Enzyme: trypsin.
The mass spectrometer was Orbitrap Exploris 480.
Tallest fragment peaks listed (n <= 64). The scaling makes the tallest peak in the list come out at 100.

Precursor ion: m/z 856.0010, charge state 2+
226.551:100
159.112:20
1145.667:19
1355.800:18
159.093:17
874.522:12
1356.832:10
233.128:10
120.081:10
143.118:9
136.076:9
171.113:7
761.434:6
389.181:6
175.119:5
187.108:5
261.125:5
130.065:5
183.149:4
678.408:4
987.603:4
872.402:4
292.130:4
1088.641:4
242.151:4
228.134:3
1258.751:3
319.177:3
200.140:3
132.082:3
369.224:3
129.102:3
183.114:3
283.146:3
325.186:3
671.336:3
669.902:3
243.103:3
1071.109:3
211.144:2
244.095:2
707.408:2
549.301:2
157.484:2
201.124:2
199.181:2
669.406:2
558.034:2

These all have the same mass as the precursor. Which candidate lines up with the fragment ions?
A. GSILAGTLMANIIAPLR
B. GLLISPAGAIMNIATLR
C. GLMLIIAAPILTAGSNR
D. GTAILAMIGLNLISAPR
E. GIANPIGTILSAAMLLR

Chosen: E (GIANPIGTILSAAMLLR). b and y ions matched: 1 for A, 2 for B, 2 for C, 1 for D and 11 for E.

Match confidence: 0.99
Annotated peaks: a(2) at 143.118 | b(2) at 171.113 | y(1) at 175.119 | b(3) at 242.151 | int NPI at 325.186 | b(6)-NH3 at 549.301 | y(13)-H2O++ at 669.406 | y(13)-NH3++ at 669.902 | y(13)++ at 678.408 | y(7) at 761.434 | y(8) at 874.522 | y(9) at 987.603 | y(10) at 1088.641 | y(11) at 1145.667 | y(12) at 1258.751 | y(13) at 1355.800